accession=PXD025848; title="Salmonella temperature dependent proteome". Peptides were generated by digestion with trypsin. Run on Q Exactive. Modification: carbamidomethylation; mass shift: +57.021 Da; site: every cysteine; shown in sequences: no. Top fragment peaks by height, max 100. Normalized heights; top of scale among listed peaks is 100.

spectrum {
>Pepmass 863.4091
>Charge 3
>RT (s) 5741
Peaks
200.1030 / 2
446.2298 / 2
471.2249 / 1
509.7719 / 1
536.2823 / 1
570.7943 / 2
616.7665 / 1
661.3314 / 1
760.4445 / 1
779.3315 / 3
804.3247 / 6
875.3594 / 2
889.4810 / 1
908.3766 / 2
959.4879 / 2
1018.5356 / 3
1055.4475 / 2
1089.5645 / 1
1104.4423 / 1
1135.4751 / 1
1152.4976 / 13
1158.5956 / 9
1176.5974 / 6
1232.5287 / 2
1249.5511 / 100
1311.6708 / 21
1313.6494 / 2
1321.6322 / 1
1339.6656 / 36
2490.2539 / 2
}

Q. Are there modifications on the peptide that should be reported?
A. Negative.

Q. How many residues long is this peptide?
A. Residues: 23.

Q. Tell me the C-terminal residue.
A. K (lysine).

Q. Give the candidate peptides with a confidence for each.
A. AQTIRFATEASYPPFESMDANNK [0.99]

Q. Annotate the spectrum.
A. 1249.55 = y11, 1339.67 = b12, 1311.67 = a12, 1152.50 = y10, 1158.60 = b11-H2O, 1176.60 = b11, 779.33 = y7, 1018.54 = b9, 1232.53 = y11-NH3, 908.38 = y8, 1055.45 = y9, 446.23 = y4, 200.10 = b2, 1089.56 = b10, 1135.48 = y10-NH3, 471.22 = internal PPFE, 1321.63 = b12-H2O, 509.77 = b9++, 616.77 = y11-NH3++, 889.48 = b8, 661.33 = b12-H2O++, 536.28 = b10-H2O++

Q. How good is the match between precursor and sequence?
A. Expected m/z 863.4077; deviation +1.6 ppm.